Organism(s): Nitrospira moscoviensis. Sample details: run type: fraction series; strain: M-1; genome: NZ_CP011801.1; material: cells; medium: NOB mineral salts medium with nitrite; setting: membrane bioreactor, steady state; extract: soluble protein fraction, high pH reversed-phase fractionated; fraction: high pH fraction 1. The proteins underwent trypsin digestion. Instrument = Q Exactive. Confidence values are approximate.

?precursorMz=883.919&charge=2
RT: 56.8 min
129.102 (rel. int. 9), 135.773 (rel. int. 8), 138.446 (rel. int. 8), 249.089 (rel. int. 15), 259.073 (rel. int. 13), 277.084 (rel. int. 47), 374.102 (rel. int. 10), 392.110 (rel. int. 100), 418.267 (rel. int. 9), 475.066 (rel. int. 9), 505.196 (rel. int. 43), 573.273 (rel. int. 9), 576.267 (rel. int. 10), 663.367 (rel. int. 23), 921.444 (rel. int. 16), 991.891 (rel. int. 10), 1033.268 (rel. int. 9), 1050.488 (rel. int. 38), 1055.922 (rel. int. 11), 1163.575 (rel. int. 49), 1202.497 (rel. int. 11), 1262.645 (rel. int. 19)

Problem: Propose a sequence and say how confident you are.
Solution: M(+15.99)EDLVIEEEGTSSALK
Match confidence: 99%

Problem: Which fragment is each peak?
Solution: y4 (418.267), y7 (663.367), y9 (921.444), y10 (1050.488), y11 (1163.575), y12 (1262.645), b2 (277.084), b3 (392.110), b4 (505.196), y1-H2O (129.102), b2-H2O (259.073), b3-H2O (374.102), a2 (249.089)

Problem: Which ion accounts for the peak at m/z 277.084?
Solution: The peak at m/z 277.084 is assigned to b2, which represents the first 2 residues (ME), charge 1+.

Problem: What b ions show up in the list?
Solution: b2, b3 and b4.

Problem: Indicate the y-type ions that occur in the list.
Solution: y4, y7, y9, y10, y11 and y12.